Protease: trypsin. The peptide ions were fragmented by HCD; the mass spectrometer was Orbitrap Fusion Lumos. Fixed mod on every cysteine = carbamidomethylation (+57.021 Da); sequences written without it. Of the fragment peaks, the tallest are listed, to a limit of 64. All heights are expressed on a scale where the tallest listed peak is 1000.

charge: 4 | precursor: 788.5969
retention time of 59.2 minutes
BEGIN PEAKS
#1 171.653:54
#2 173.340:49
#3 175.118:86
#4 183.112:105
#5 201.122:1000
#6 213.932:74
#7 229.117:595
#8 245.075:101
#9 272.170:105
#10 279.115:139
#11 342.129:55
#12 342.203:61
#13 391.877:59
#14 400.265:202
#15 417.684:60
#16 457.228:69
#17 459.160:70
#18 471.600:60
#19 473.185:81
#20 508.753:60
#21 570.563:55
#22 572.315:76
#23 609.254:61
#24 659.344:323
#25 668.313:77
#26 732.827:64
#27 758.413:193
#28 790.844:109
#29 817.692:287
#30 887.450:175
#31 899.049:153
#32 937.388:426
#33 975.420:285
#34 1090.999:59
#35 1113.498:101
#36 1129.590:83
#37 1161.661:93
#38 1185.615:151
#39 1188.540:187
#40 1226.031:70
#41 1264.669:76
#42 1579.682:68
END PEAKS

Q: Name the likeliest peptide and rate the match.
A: DLLDEDPEDHFFVDEFGDEEVSGDKPR
Chance of being right: 0.99
Not ruled out: nothing close

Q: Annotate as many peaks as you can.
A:
- a2, 201.122
- b2, 229.117
- y24+++, 937.388
- y6, 659.344
- y21+++, 817.692
- y3, 400.265
- y7, 758.413
- y11, 1188.540
- y8, 887.450
- y23+++, 899.049
- y2, 272.170
- y10-H2O, 1113.498
- internal DE, 245.075
- y1, 175.118
- internal LDED, 473.185
- y12++, 668.313
- y5, 572.315
- y21++, 1226.031
- b4, 457.228
- y14, 1579.682
- y13++, 732.827
- b3, 342.203
- y9++, 508.753
- internal EDP, 342.129

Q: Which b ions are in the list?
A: b2, b3 and b4.

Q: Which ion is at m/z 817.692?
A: m/z 817.692 is labelled y21+++, which refers to the last 21 residues (PEDHFFVDEFGDEEVSGDKPR), charge 3+.

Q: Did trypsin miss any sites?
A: Missed cleavages: none.